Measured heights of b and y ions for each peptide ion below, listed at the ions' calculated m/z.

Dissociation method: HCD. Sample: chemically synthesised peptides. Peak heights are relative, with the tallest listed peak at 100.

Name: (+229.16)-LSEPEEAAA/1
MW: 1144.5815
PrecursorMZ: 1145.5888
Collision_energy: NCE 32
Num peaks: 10
343.254 32 b1
361.172 1 y4
430.286 28 b2
559.329 100 b3
587.267 13 y6
656.382 5 b4
785.424 20 b5
914.467 37 b6
985.504 29 b7
1056.541 17 b8

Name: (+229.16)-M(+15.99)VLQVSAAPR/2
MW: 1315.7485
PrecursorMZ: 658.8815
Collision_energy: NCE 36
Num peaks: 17
175.119 35 y1
272.172 45 y2
343.209 15 y3
377.206 29 b1
414.246 14 y4
476.274 18 b2
501.278 31 y5
589.358 23 b3
600.346 34 y6
717.417 31 b4
728.405 57 y7
816.485 11 b5
841.489 91 y8
903.517 9 b6
940.557 100 y9
974.554 8 b7
1045.591 9 b8

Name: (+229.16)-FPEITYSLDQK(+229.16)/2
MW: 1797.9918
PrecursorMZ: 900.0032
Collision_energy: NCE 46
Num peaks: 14
376.276 38 y1
377.239 100 b1
474.291 9 b2
504.334 58 y2
603.334 56 b3
619.361 13 y3
716.418 13 b4
732.445 6 y4
817.466 8 b5
819.477 9 y5
980.529 2 b6
982.541 3 y6
1067.561 1 b7
1083.588 3 y7

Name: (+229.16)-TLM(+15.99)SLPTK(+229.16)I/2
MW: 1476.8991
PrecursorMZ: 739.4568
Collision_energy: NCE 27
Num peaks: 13
331.218 25 b1
444.302 29 b2
489.360 6 y2
591.337 16 b3
673.910 76 b8++
678.369 12 b4
687.460 100 y4
791.453 60 b5
800.544 12 y5
887.576 19 y6
989.554 5 b7
1034.612 11 y7
1147.696 9 y8

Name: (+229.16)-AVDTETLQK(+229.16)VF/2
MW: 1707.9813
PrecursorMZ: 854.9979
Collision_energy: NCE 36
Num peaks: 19
166.086 3 y1
301.207 58 b1
400.276 33 b2
515.303 100 b3
616.350 21 b4
622.413 37 y3
722.924 96 b9++
745.393 42 b5
750.471 37 y4
772.458 47 b10++
846.441 64 b6
863.555 21 y5
959.525 40 b7
964.603 30 y6
1087.583 44 b8
1093.646 12 y7
1194.693 42 y8
1309.720 22 y9
1408.788 18 y10

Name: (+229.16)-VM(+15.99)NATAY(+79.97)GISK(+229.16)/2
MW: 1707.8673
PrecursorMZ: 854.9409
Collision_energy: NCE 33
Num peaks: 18
329.239 100 b1
376.276 74 y1
463.308 81 y2
476.274 27 b2
576.392 9 y3
590.317 22 b3
633.413 39 y4
661.354 26 b4
762.402 18 b5
833.439 25 b6
876.443 28 y5
947.480 31 y6
1048.528 41 y7
1076.469 8 b7
1119.565 18 y8
1133.490 4 b8
1233.608 15 y9
1380.643 11 y10

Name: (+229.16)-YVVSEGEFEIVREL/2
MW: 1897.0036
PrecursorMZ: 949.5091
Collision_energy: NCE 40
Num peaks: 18
393.234 100 b1
417.246 7 y3
492.302 65 b2
516.314 14 y4
591.370 39 b3
629.398 27 y5
807.445 21 b5
819.440 7 b12++
864.466 15 b6
905.509 20 y7
993.509 45 b7
1034.552 5 y8
1091.573 27 y9
1140.578 14 b8
1269.620 22 b9
1307.648 16 y11
1406.716 14 y12
1505.785 9 y13

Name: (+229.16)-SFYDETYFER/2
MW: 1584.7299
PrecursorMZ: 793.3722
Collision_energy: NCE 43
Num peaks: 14
175.119 100 y1
304.162 10 y2
317.202 55 b1
451.230 11 y3
464.271 37 b2
614.293 6 y4
627.334 23 b3
715.341 27 y5
742.361 86 b4
844.384 44 y6
871.404 41 b5
959.411 7 y7
972.451 28 b6
1269.542 5 y9